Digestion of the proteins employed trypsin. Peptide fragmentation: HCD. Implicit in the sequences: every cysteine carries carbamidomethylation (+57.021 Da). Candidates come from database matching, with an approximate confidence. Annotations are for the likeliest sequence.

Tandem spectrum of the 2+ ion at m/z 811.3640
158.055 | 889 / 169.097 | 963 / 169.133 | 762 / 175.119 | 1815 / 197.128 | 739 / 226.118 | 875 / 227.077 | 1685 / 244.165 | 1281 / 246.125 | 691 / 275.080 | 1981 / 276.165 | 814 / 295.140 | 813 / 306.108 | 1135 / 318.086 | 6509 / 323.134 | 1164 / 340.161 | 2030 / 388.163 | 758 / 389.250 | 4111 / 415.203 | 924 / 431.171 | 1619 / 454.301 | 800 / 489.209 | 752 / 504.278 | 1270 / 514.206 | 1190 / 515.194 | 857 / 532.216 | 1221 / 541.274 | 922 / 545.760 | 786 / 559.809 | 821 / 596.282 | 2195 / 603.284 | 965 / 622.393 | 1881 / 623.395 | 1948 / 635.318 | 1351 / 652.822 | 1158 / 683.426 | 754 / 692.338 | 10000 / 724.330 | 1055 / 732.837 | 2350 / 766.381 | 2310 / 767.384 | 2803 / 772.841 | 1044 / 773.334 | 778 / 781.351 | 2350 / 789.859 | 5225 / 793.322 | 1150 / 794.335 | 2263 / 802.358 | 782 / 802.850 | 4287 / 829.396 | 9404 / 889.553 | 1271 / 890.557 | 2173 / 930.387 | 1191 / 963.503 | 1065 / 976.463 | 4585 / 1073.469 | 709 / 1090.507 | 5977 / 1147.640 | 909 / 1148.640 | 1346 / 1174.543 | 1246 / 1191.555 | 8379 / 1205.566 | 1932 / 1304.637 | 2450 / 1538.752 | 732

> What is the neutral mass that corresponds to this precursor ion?
Take the m/z, subtract 1.00728, multiply what remains by 2, and you get 1620.713 Da.

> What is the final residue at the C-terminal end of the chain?
It is arginine (R).

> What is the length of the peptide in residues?
The peptide has 13 residues.

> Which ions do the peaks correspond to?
{"b1": 158.055, "y1": 175.119, "y2": 276.165, "b2": 318.086, "y3": 389.250, "y7++": 415.203, "b3": 431.171, "int CLTN": 489.209, "y4": 504.278, "b4-H2O": 514.206, "b4-NH3": 515.194, "b4": 532.216, "y9++": 545.760, "y10++": 596.282, "y5": 635.318, "y11++": 652.822, "y6": 692.338, "y12-NH3++": 724.330, "y12++": 732.837, "b6": 793.322, "precursor-H2O++": 802.358, "precursor-NH3++": 802.850, "y7": 829.396, "b7": 930.387, "y8": 976.463, "y9": 1090.507, "y10": 1191.555, "y11": 1304.637}

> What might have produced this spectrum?
#1 [Carbamyl]-NCLTNFHGMDLTR [0.99]

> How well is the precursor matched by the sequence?
The expected m/z is 811.3641, making the error -0.2 ppm.

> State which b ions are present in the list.
b1, b2, b3, b4, b6 and b7.